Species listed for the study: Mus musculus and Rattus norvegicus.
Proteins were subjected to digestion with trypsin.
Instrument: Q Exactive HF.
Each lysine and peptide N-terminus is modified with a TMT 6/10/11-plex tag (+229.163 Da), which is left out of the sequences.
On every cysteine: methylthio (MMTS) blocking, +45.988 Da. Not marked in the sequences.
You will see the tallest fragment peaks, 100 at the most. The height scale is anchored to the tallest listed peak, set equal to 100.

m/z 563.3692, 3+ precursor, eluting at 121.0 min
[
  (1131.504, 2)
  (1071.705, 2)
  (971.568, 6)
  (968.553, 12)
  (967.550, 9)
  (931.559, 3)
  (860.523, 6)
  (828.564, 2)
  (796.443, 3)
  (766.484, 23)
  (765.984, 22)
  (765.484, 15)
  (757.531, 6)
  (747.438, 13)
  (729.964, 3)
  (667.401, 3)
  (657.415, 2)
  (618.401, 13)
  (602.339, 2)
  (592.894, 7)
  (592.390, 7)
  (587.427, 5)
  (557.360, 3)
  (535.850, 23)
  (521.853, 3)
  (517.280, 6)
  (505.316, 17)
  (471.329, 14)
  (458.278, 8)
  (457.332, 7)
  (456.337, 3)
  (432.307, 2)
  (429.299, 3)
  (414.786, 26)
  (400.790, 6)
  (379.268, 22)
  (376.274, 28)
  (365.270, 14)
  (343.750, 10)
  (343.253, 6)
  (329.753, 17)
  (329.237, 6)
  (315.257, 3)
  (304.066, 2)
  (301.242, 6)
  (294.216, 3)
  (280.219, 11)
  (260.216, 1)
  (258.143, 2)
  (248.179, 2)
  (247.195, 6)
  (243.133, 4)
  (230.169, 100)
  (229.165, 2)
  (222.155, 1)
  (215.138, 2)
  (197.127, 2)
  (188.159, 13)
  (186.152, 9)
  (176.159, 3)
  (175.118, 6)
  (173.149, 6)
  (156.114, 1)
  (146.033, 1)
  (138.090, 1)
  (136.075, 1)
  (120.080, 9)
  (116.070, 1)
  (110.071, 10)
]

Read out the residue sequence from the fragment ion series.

The precursor at m/z 563.3692, charge 3+, has a neutral mass of 1687.086 Da.

y ladder, starting at 19.018 for water plus a proton, read from the C-terminus:
y1 376.274: +357.256 = K(+229.16)
y2 505.316: +129.042 = E
y3 618.401: +113.085 = L/I
y4 747.438: +129.037 = E
y5 860.523: +113.085 = L/I
y6 931.559: +71.036 = A
Interval from the last y ion to the full peptide (MH+): 756.53 = an unassigned stretch

b ladder as read from the N-terminus, with a proton (1.007) as the base:
b1 587.427: +586.420 = K(+229.16) with the terminal +229.16
b3 757.531: +170.104 = a mass that would fit A + V, or G + L/I
b4 828.564: +71.033 = A

The steps fix K(170.104 Da)ALELEK, where a mass stands for residues that they leave open. Each L may be isoleucine.

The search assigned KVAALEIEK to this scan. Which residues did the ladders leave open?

VA accounts for the 170.104 gap (calc. 170.106).
The peptide's calculated mass is 1687.085 Da.

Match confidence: very high, 99%
Assigned peaks: {"230.17": "intact tag", "294.22": "b1 2+", "343.75": "b2 2+", "376.27": "y1", "379.27": "b3 2+", "414.79": "b4 2+", "471.33": "b5 2+", "505.32": "y2", "535.85": "b6 2+", "557.36": "precursor-H2O 3+", "587.43": "b1", "592.39": "b7 2+", "592.89": "b7 2+ 13C", "618.40": "y3", "747.44": "y4", "757.53": "b3", "828.56": "b4", "860.52": "y5", "931.56": "y6"}